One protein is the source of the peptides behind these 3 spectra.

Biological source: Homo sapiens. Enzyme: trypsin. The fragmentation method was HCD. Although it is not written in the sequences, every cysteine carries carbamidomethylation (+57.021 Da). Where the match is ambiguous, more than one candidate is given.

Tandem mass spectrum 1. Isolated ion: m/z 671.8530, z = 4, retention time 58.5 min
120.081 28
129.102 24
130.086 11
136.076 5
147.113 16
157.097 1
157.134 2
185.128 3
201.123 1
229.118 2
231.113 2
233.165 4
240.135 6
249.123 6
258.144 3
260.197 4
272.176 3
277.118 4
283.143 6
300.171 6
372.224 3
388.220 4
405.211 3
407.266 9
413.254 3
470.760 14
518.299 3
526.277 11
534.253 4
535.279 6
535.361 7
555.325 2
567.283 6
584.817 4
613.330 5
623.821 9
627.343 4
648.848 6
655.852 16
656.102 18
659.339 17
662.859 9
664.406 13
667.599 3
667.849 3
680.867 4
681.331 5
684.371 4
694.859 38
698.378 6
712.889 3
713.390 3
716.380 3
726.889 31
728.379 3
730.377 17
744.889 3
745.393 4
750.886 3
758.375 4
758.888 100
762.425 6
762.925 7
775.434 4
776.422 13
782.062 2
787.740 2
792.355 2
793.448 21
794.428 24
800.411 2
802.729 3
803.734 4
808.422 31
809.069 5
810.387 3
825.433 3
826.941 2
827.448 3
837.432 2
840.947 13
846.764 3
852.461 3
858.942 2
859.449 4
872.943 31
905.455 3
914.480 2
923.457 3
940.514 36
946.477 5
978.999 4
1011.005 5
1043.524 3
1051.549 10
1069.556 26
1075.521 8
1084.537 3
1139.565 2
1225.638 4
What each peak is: 147.113 = y1, 260.197 = y2, 407.266 = y3, 535.361 = y4, 664.406 = y5, 793.448 = y6, 940.514 = y7, 470.760 = y7²⁺, 1069.556 = y8, 535.279 = y8²⁺, 584.817 = y9²⁺, 1225.638 = y10, 613.330 = y10²⁺, 648.848 = y11²⁺, 684.371 = y12²⁺, 776.422 = y14²⁺, 567.283 = b9²⁺, 623.821 = b10²⁺, 659.339 = b11²⁺, 694.859 = b12²⁺, 730.377 = b13²⁺, 758.888 = b14²⁺, 808.422 = b15²⁺, 872.943 = b16²⁺, 946.477 = b17²⁺, 1011.005 = b18²⁺, 1075.521 = b19²⁺, 1139.565 = b20²⁺, 809.069 = b21³⁺, 846.764 = b22³⁺, 129.102 = y1-H2O, 130.086 = y1-NH3, 775.434 = y6-H2O, 388.220 = y6-H2O²⁺, 1051.549 = y8-H2O, 526.277 = y8-H2O²⁺, 655.852 = precursor-CH4SO⁴⁺, 667.599 = precursor-NH3⁴⁺, 157.097 = internal GV, 157.134 = internal LA-CO, 185.128 = internal LA, 201.123 = internal VE-CO, 229.118 = internal VE, 240.135 = internal EK-H2O, 249.123 = internal EF-CO, 258.144 = internal EK, 272.176 = internal WL-CO, 277.118 = internal EF, 300.171 = internal WL, 405.211 = internal EKF, 413.254 = internal WLL, 518.299 = internal EKFI, 534.253 = internal FEEK, 120.081 = immonium F, 656.102 = precursor-CH4SO⁴⁺+i, 667.849 = precursor-NH3⁴⁺+i
Match: GRM[+15.9949]ESTRWLLAAAGVEFEEKFIK
ID confidence: 0.99
Competing matches: none in contention

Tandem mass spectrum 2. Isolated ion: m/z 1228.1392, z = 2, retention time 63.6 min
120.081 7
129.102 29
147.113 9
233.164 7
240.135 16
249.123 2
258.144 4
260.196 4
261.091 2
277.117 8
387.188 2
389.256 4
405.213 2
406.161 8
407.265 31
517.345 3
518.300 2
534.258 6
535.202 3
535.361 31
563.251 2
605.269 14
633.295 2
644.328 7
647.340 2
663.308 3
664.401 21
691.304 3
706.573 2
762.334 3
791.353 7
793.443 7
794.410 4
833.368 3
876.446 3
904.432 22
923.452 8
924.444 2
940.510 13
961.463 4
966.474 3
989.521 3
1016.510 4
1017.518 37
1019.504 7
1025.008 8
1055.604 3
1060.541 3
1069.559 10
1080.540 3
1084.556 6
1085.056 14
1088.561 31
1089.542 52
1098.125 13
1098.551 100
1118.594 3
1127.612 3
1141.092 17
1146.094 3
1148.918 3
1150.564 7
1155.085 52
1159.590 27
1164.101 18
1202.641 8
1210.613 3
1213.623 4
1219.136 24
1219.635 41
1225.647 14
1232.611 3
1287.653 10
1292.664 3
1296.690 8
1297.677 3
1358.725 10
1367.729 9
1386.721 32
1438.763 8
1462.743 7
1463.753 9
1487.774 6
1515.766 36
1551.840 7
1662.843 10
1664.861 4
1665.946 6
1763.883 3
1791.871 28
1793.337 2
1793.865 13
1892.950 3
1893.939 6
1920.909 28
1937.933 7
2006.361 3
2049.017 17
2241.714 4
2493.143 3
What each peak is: 147.113 = y1, 260.196 = y2, 407.265 = y3, 535.361 = y4, 664.401 = y5, 793.443 = y6, 940.510 = y7, 1069.559 = y8, 1225.647 = y10, 1296.690 = y11, 1367.729 = y12, 1438.763 = y13, 1551.840 = y14, 261.091 = b2, 605.269 = b5, 791.353 = b6, 904.432 = b7, 1017.518 = b8, 1088.561 = b9, 1159.590 = b10, 1287.653 = b12, 644.328 = b12²⁺, 1386.721 = b13, 1515.766 = b14, 1662.843 = b15, 1791.871 = b16, 1920.909 = b17, 2049.017 = b18, 1025.008 = b18²⁺, 1098.551 = b19²⁺, 1155.085 = b20²⁺, 129.102 = y1-H2O, 389.256 = y3-H2O, 1213.623 = b11-NH3, 1016.510 = b18-NH3²⁺, 1089.542 = b19-H2O²⁺, 1146.094 = b20-H2O²⁺, 989.521 = a8, 1358.725 = a13, 1487.774 = a14, 1763.883 = a16, 1219.136 = precursor-H2O²⁺, 1219.635 = precursor-NH3²⁺, 240.135 = internal EK-H2O, 249.123 = internal EF-CO, 258.144 = internal EK, 277.117 = internal EF, 387.188 = internal EEK, 405.213 = internal EKF, 406.161 = internal EFE, 518.300 = internal EKFI, 534.258 = internal FEEK, 535.202 = internal EFEE, 120.081 = immonium F
Match: MESTRWLLAAAGVEFEEKFIK
ID confidence: 0.99
Competing matches: none in contention

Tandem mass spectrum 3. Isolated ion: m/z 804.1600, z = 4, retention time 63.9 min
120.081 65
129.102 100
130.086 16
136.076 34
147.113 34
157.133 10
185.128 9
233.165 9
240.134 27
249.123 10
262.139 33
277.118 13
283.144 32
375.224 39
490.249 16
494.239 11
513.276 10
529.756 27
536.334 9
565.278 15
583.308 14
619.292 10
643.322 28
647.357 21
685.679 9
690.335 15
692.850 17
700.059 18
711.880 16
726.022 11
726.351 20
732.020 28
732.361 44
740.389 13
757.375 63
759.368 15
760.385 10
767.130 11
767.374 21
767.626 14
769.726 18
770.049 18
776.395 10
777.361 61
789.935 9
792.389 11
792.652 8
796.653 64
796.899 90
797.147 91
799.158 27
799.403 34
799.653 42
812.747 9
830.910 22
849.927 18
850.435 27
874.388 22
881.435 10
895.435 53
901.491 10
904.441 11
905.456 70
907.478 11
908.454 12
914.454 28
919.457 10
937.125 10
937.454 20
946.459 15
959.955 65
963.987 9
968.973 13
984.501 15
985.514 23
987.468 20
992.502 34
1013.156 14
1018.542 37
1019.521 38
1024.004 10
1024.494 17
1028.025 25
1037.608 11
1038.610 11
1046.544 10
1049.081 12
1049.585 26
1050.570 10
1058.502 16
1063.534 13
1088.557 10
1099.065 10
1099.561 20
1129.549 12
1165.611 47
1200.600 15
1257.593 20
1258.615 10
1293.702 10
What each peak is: 147.113 = y1, 262.139 = y2, 375.224 = y3, 490.249 = y4, 619.292 = y5, 690.335 = y6, 777.361 = y7, 905.456 = y8, 1018.542 = y9, 1165.611 = y10, 583.308 = y10²⁺, 1293.702 = y11, 647.357 = y11²⁺, 711.880 = y12²⁺, 776.395 = y13²⁺, 849.927 = y14²⁺, 914.454 = y15²⁺, 963.987 = y16²⁺, 992.502 = y17²⁺, 1028.025 = y18²⁺, 685.679 = y18³⁺, 1063.534 = y19²⁺, 1099.065 = y20²⁺, 904.441 = b7, 1088.557 = b9, 129.102 = y1-H2O, 130.086 = y1-NH3, 799.653 = precursor-H2O⁴⁺, 120.081 = immonium F, 850.435 = y14²⁺+i, 1099.561 = y20²⁺+i
Match: MESTRWLLAAAGVEFEEKFIKSAEDLDK
ID confidence: 0.99
Competing matches: none in contention

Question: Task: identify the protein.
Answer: Glutathione S-transferase A1 (GSTA1, P08263).

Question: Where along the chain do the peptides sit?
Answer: GRMESTRWLLAAAGVEFEEKFIK (14-36), MESTRWLLAAAGVEFEEKFIK (16-36), MESTRWLLAAAGVEFEEKFIKSAEDLDK (16-43).

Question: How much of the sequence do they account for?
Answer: 30 out of 222 residues (14%).